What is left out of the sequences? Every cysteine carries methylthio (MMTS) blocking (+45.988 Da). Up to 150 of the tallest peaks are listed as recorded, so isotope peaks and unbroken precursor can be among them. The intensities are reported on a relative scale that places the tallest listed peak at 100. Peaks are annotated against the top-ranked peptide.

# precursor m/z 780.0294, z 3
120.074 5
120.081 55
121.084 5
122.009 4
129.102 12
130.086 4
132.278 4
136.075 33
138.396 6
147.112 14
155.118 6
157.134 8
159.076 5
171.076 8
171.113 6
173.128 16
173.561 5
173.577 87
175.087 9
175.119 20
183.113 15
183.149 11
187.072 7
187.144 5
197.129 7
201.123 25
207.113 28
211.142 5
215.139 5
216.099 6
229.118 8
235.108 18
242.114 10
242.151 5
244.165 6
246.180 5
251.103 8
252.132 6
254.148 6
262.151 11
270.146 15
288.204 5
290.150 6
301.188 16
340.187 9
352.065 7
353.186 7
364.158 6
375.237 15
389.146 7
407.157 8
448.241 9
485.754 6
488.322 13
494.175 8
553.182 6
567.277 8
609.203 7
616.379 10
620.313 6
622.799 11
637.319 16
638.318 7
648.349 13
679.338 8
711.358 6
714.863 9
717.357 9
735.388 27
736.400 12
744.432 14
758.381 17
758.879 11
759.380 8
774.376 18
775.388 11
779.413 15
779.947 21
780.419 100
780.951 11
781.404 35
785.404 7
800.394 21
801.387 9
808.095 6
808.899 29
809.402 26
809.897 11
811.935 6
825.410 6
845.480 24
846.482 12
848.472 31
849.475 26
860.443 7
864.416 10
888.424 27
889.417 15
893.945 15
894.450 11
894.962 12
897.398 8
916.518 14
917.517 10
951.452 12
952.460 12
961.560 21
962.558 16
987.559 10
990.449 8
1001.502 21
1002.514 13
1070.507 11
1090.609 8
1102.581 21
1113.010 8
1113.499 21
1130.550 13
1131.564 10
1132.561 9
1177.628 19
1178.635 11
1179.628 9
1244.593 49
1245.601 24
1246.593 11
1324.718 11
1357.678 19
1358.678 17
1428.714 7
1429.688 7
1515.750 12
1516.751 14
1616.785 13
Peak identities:
m/z 175.12: y(1)+
m/z 288.20: y(2)+
m/z 375.24: y(3)+
m/z 488.32: y(4)+
m/z 637.32: y(5)+
m/z 774.38: y(6)+
m/z 888.42: y(7)+
m/z 1001.50: y(8)+
m/z 1130.55: y(9)+
m/z 1244.59: y(10)+
m/z 622.80: y(10)++
m/z 1357.68: y(11)+
m/z 679.34: y(11)++
m/z 1428.71: y(12)+
m/z 714.86: y(12)++
m/z 1515.75: y(13)+
m/z 758.38: y(13)++
m/z 1616.79: y(14)+
m/z 808.90: y(14)++
m/z 893.95: y(16)++
m/z 951.45: y(17)++
m/z 1113.01: y(20)++
m/z 201.12: b(2)+
m/z 609.20: b(6)+
m/z 800.39: y(14)-NH3++
m/z 183.11: b(2)-H2O+
m/z 270.15: b(3)-H2O+
m/z 173.13: a(2)+
m/z 352.07: int SCD
m/z 638.32: y(5)+ isotope
m/z 758.88: y(13)++ isotope
m/z 759.38: y(13)++ 2nd isotope
m/z 809.40: y(14)++ isotope
m/z 809.90: y(14)++ 2nd isotope
m/z 894.45: y(16)++ isotope
m/z 1002.51: y(8)+ isotope
m/z 1245.60: y(10)+ isotope
m/z 1358.68: y(11)+ isotope
m/z 1516.75: y(13)+ isotope
Peptide candidates:
1. LSSCDGLTSAINELNHCLSLR | very strong
Modifications: only the fixed ones; Chemical formula: C94H160N28O33S4; Calculated mass: 2337.0585 Da; Mass error: +3.3 ppm; Matched intensity: 33%; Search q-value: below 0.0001; From protein: Bifunctional glutamate/proline--tRNA ligase (Eprs1, B9EIU1); Measured neutral mass: 2337.066 Da

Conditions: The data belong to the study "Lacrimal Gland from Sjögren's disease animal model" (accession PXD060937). The sample analysed here came from Mus musculus. Digestion enzyme: trypsin. Peptides were fragmented with HCD and the spectra were recorded on Orbitrap Fusion ETD.